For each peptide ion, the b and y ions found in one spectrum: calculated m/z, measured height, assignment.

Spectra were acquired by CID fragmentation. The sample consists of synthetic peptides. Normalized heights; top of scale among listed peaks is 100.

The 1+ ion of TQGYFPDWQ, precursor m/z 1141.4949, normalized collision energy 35
<peaks>
  333.1557 | 3 y2
  450.1983 | 2 b4
  545.2354 | 100 y4
  597.2667 | 7 b5
  692.3038 | 35 y5
  809.3464 | 9 b7
  855.3672 | 3 y6
  912.3887 | 10 y7
  995.4258 | 60 b8
  1040.4473 | 2 y8
</peaks>

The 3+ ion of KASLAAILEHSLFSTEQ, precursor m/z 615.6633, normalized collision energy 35
<peaks>
  276.1190 | 2 y2
  377.1667 | 3 y3
  464.1987 | 10 y4
  517.8033 | 1 b10++
  561.3193 | 7 b11++
  691.3956 | 42 b13++
  734.9116 | 20 b14++
  785.4354 | 16 b15++
  849.9567 | 100 b16++
</peaks>

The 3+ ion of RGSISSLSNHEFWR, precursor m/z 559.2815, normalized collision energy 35
<peaks>
  175.1190 | 7 y1
  301.1619 | 2 b3
  361.1983 | 14 y2
  387.6877 | 56 y5++
  394.7167 | 5 b8++
  414.2459 | 9 b4
  444.7092 | 19 y6++
  488.2252 | 37 y7++
  501.2780 | 12 b5
  508.2667 | 77 y3
  520.2676 | 40 b10++
  544.7672 | 11 y8++
  584.7889 | 35 b11++
  588.3100 | 47 b6
  631.7993 | 4 y10++
  637.3093 | 100 y4
  658.3231 | 33 b12++
  701.3940 | 35 b7
  731.8573 | 2 y12++
  751.3628 | 12 b13++
  760.3680 | 16 y13++
  774.3682 | 37 y5
  788.4261 | 25 b8
  888.4111 | 18 y6
  902.4690 | 51 b9
  975.4431 | 23 y7
</peaks>

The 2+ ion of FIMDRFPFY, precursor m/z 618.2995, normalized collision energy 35
<peaks>
  182.0812 | 3 y1
  261.1598 | 25 b2
  329.1496 | 3 y2
  392.2002 | 3 b3
  426.2024 | 33 y3
  454.2284 | 13 b7++
  488.2233 | 9 y7++
  507.2272 | 3 b4
  527.7626 | 52 b8++
  544.7653 | 2 y8++
  573.2708 | 12 y4
  663.3283 | 14 b5
  729.3719 | 5 y5
  810.3967 | 44 b6
  844.3988 | 19 y6
  907.4495 | 4 b7
  975.4393 | 100 y7
  1054.5179 | 24 b8
  1088.5233 | 1 y8
</peaks>

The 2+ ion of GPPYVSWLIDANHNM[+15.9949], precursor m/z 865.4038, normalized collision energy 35
<peaks>
  280.0962 | 3 y2
  415.1976 | 14 b4
  417.1551 | 9 y3
  514.2660 | 51 b5
  531.1980 | 13 y4
  565.2584 | 1 y9++
  601.2980 | 17 b6
  602.2351 | 33 y5
  608.7744 | 2 y10++
  658.3086 | 2 y11++
  717.2621 | 99 y6
  725.8593 | 2 b13++
  739.8403 | 6 y12++
  782.8808 | 42 b14++
  787.3774 | 36 b7
  788.3666 | 30 y13++
  830.3461 | 81 y7
  836.8931 | 38 y14++
  900.4614 | 41 b8
  943.4302 | 73 y8
  1013.5455 | 76 b9
  1128.5724 | 27 b10
  1129.5095 | 64 y9
  1199.6095 | 21 b11
  1216.5415 | 100 y10
  1313.6525 | 8 b12
  1315.6100 | 25 y11
  1450.7114 | 9 b13
  1478.6732 | 5 y12
  1564.7543 | 2 b14
  1575.7261 | 18 y13
</peaks>

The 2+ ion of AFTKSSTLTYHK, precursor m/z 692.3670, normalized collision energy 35
<peaks>
  219.1128 | 3 b2
  284.1717 | 7 y2
  320.1605 | 8 b3
  447.2350 | 9 y3
  448.2554 | 5 b4
  468.7429 | 2 y8++
  532.7904 | 17 y9++
  535.2875 | 9 b5
  548.2827 | 18 y4
  583.3142 | 43 y10++
  619.3142 | 36 b11++
  622.3195 | 3 b6
  656.8484 | 9 y11++
  661.3668 | 21 y5
  723.3672 | 3 b7
  762.4145 | 13 y6
  836.4512 | 9 b8
  849.4465 | 31 y7
  936.4785 | 100 y8
  937.4989 | 46 b9
  1064.5735 | 16 y9
  1100.5623 | 23 b10
  1165.6212 | 12 y10
  1237.6212 | 12 b11
</peaks>

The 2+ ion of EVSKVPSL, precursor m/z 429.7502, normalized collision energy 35
<peaks>
  132.1019 | 6 y1
  219.1339 | 12 y2
  229.1183 | 5 b2
  316.1867 | 100 y3
  364.2029 | 8 b7++
  365.2289 | 3 y7++
  415.2551 | 53 y4
  444.2453 | 1 b4
  543.3501 | 9 y5
  630.3821 | 23 y6
  640.3665 | 10 b6
  727.3985 | 8 b7
</peaks>

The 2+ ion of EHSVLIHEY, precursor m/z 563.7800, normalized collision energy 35
<peaks>
  182.0812 | 16 y1
  227.1082 | 2 b4++
  267.1088 | 43 b2
  281.1370 | 1 y4++
  283.6503 | 5 b5++
  311.1237 | 11 y2
  354.1408 | 13 b3
  387.2133 | 3 y6++
  408.7218 | 24 b7++
  430.7292 | 3 y7++
  448.1827 | 68 y3
  453.2092 | 7 b4
  473.2431 | 63 b8++
  499.2587 | 32 y8++
  674.3508 | 100 y5
  679.3774 | 30 b6
  773.4192 | 26 y6
  816.4363 | 29 b7
  860.4512 | 98 y7
  945.4789 | 12 b8
  997.5101 | 7 y8
</peaks>

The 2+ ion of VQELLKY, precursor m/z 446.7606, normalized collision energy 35
<peaks>
  182.0812 | 43 y1
  228.1343 | 43 b2
  310.1761 | 21 y2
  356.2236 | 15 b6++
  357.1768 | 13 b3
  397.2263 | 9 y6++
  423.2602 | 16 y3
  470.2609 | 10 b4
  536.3442 | 15 y4
  583.3450 | 51 b5
  665.3868 | 100 y5
  711.4399 | 52 b6
  793.4454 | 5 y6
</peaks>

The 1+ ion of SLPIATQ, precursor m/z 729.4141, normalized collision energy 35
<peaks>
  248.1241 | 1 y2
  319.1612 | 3 y3
  411.2602 | 4 b4
  482.2973 | 15 b5
  529.2980 | 100 y5
  583.3450 | 21 b6
</peaks>

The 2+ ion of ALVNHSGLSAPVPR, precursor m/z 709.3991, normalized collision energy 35
<peaks>
  272.1717 | 15 y2
  398.2398 | 4 b4
  440.2378 | 2 b9++
  468.2929 | 38 y4
  510.7829 | 25 y10++
  535.2987 | 28 b5
  539.3300 | 26 y5
  567.8044 | 45 y11++
  573.8170 | 4 b12++
  617.3386 | 55 y12++
  622.3307 | 30 b6
  626.3621 | 40 y6
  673.8806 | 11 y13++
  679.3522 | 23 b7
  739.4461 | 17 y7
  792.4363 | 26 b8
  796.4676 | 60 y8
  879.4683 | 15 b9
  883.4996 | 100 y9
  950.5054 | 15 b10
  1020.5585 | 40 y10
  1134.6014 | 25 y11
  1146.6266 | 25 b12
  1233.6698 | 6 y12
</peaks>

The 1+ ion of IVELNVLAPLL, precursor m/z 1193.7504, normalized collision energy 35
<peaks>
  526.3599 | 4 y5
  569.3293 | 2 b5
  625.4283 | 3 y6
  668.3978 | 9 b6
  739.4713 | 25 y7
  781.4818 | 10 b7
  852.5189 | 100 b8
  949.5717 | 17 b9
  981.5979 | 1 y9
  1062.6558 | 54 b10
  1080.6664 | 3 y10
</peaks>

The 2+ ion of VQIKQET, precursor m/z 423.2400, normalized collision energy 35
<peaks>
  228.1343 | 54 b2
  249.1081 | 1 y2
  341.2183 | 17 b3
  363.7109 | 15 b6++
  373.7058 | 9 y6++
  377.1667 | 3 y3
  505.2617 | 21 y4
  597.3719 | 4 b5
  618.3457 | 100 y5
  726.4145 | 22 b6
  746.4043 | 3 y6
</peaks>